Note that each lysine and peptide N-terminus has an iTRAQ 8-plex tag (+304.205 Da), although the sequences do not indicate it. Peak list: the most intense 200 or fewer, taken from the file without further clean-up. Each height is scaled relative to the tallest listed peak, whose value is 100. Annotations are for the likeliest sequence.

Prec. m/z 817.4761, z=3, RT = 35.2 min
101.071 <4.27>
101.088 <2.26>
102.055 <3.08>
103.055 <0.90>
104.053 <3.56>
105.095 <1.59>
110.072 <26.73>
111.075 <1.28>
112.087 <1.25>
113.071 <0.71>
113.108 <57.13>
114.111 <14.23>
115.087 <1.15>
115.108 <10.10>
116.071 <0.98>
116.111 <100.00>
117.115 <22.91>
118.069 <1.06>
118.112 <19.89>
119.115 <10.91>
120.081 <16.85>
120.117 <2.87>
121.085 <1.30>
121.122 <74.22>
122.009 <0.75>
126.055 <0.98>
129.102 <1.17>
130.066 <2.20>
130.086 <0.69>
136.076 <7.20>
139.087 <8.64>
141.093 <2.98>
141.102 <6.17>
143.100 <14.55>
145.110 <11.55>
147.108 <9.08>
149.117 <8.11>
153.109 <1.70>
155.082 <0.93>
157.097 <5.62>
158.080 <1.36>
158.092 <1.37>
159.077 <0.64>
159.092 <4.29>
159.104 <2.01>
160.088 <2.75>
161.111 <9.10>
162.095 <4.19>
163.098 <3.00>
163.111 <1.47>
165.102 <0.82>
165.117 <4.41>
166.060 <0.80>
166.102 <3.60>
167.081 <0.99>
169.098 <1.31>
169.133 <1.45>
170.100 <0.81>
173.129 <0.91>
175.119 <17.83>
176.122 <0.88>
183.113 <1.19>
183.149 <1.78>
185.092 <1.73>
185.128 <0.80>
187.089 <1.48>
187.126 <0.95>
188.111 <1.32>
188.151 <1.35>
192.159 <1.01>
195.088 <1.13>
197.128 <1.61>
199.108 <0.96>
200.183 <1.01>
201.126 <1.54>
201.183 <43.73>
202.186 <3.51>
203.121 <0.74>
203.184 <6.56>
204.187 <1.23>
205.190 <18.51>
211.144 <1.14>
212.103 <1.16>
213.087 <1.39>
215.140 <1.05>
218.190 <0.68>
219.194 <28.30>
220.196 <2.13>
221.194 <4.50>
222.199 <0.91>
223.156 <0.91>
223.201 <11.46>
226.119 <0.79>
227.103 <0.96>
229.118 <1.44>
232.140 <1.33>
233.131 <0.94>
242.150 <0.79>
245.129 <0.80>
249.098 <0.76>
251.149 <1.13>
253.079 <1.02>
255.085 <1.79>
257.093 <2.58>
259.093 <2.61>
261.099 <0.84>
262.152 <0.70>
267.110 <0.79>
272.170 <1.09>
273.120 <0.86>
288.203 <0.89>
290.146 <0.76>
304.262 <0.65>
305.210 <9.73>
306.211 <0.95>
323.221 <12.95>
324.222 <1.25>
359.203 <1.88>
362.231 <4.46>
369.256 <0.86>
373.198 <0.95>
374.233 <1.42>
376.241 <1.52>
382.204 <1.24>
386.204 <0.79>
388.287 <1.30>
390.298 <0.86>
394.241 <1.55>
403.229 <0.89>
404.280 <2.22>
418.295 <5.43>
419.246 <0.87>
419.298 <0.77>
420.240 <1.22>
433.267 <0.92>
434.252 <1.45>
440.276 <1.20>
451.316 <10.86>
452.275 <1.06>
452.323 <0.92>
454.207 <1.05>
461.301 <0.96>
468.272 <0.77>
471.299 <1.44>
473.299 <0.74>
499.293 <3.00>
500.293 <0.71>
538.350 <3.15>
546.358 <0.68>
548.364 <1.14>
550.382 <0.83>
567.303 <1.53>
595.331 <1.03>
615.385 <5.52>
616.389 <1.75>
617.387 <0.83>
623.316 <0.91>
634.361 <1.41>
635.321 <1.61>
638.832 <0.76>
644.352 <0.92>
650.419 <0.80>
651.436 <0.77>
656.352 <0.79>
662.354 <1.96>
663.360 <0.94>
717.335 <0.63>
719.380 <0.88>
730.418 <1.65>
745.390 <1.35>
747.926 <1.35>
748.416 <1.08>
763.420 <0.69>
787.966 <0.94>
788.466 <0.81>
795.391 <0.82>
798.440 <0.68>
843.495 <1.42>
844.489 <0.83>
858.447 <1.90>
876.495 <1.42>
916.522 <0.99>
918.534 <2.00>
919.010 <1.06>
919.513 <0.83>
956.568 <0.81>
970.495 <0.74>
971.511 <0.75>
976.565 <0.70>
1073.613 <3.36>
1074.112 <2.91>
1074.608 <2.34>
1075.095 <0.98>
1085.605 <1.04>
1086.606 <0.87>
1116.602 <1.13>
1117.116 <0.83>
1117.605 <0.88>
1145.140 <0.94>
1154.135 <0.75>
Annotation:
102.055  E immonium
110.072  H immonium
111.075  H immonium M+1
112.087  R-NH3 immonium
113.108  reporter
114.111  reporter
115.108  reporter
116.111  reporter
117.115  reporter
118.112  reporter
119.115  reporter
120.117  reporter
121.122  reporter
136.076  Y immonium
158.092  y1-NH3
175.119  y1
176.122  y1 M+1
273.120  y2-NH3
290.146  y2
305.210  intact tag
306.211  intact tag M+1
362.231  b1
373.198  b4-H2O^2
382.204  b4^2
386.204  y3-NH3
403.229  y3
471.299  a2
499.293  b2
500.293  b2 M+1
615.385  y5
616.389  y5 M+1
617.387  y5 M+2
634.361  a3
644.352  b3-H2O
662.354  b3
663.360  b3 M+1
730.418  y6
745.390  b4-H2O
747.926  b8^2
787.966  y11^2
788.466  y11^2 M+1
843.495  y7
876.495  b5
918.534  b11^2
956.568  y8
976.565  y14^2
1085.605  y9
1086.606  y9 M+1
Peptide matches:
* GHYTIGKEIIDLVLDR, probability 99%
Monoisotopic mass: 2449.4154 Da; Precursor mass error: -3.6 ppm; Share of listed intensity explained: 51%; Cleavages seen: 13 of 15

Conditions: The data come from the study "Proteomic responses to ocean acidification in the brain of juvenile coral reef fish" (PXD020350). The biological material was derived from Acanthochromis polyacanthus. Whole brain proteins from AllPrep flow-through, acetone precipitated, urea lysis, trypsin digestion, Sep-Pak desalting, iTRAQ 8-plex labelling of pooled samples, SCX fractionation into 15 fractions, nanoLC-MS/MS on Q Exactive HF, positive mode, top-10 HCD, three technical replicates. Sample details: material: whole brain; time: juvenile, 5 weeks old; extract: protein, tryptic peptides, SCX fractionated; mixed channels: control and elevated CO2 (short-term, long-term, inter-generational) for sensitive and tolerant parental phenotypes. The proteins were cleaved with trypsin. Source instrument: Q Exactive HF.